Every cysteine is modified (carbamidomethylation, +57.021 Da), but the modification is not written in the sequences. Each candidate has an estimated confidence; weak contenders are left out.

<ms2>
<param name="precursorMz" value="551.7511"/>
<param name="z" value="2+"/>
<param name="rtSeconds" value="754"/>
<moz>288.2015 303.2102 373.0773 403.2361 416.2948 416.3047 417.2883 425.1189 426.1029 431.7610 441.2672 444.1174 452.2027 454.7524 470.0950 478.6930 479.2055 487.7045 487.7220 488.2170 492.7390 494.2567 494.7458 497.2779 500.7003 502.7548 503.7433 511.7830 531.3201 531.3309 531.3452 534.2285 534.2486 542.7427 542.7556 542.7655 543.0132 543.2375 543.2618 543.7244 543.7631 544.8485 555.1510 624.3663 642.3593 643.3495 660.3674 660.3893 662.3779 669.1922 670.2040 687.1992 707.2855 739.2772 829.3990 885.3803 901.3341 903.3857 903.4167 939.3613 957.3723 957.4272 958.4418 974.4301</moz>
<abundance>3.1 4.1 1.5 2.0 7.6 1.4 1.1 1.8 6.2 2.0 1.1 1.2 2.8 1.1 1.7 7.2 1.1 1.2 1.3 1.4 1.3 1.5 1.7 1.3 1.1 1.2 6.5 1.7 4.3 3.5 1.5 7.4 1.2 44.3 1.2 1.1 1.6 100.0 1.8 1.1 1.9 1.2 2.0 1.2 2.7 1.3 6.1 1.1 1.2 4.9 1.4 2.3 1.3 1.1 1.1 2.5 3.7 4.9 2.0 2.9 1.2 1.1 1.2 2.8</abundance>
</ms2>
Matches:
  QAY[Phospho]EDLRK, high
PTMs: phosphorylation on Y3
Calculated monoisotopic mass: 1101.4856 Da
Explained intensity: 75%
Bond coverage: 7 of 7
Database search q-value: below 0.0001
Protein: Structural maintenance of chromosomes protein 4 (SMC4, Q9NTJ3)
Position in protein: 1122-1129
Species: Homo sapiens
Measured neutral mass: 1101.488 Da
Order not shown by the fragments: none
Peak labels: precursor-NH3^2+ 543.2375, precursor-H2O^2+ 542.7427, y(3) 416.2948, b(7)^2+ 478.6930, b(3)-NH3 426.1029, y(5) 660.3674, b(5)-H2O 669.1922, y(6) 903.3857, y(4) 531.3201, y(2) 303.2102, b(7)-NH3 939.3613, y(6)^2+ 452.2027, y(7) 974.4301, y(5)-H2O 642.3593, y(6)-H2O 885.3803, b(5) 687.1992, b(4)-NH3 555.1510, b(3)-H2O 425.1189, int. Y[Phospho]E 373.0773, y(5)-NH3 643.3495, y(7)^2+ 487.7220, precursor-H3PO4^2+ 502.7548, int. AY[Phospho]E 444.1174, y(7)-NH3^2+ 479.2055

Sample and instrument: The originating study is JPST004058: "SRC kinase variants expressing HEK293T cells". organism=Homo sapiens. Conditions of this sample: strain: HEK293T; material: cell lysate; extract: TiO2 phosphopeptide enrichment. Proteolysis: trypsin.